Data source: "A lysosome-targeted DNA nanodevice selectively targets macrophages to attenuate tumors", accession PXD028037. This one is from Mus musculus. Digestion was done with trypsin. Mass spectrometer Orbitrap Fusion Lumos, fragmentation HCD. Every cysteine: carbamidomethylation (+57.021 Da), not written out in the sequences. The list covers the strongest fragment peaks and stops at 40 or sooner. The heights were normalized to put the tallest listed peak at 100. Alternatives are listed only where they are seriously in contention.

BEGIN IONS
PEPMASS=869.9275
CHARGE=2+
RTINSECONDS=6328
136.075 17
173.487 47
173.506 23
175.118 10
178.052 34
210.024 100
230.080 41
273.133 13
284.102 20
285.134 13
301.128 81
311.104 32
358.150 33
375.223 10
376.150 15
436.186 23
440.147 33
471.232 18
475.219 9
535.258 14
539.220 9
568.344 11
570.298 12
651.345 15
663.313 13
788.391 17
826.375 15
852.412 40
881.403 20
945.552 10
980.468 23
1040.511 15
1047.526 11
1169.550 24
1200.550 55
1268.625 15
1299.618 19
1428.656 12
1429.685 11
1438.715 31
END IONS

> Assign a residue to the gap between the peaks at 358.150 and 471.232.
The residue matching the gap of 113.082 is leucine or isoleucine (L/I), residue mass 113.084.

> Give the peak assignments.
y3 +CEK (436.186), y4 +V (535.258), y5 +Q (663.313), y6 +Y (826.375), y8 +TL (1040.511), y9 +E (1169.550), y10 +V (1268.625), y12 +GL (1438.715), y13++ +H (788.391), b2 +YH (301.128), b3 +G (358.150), b4 +L (471.232), b5 +V (570.298), a2 (273.133), Imm-Y (136.075)

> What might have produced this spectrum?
{"YHGLVETLYQVCEK": 0.99}
Apparently also in the isolation window: YM[+15.9949]EVGYVDDTEFVR [z=2] - y1 (175.118), b2 (311.104), b3 (440.147), b4 (539.220), y5 (651.345), y7 (881.403), y8 (980.468), y10 (1200.550), y11 (1299.618), y12 (1428.656)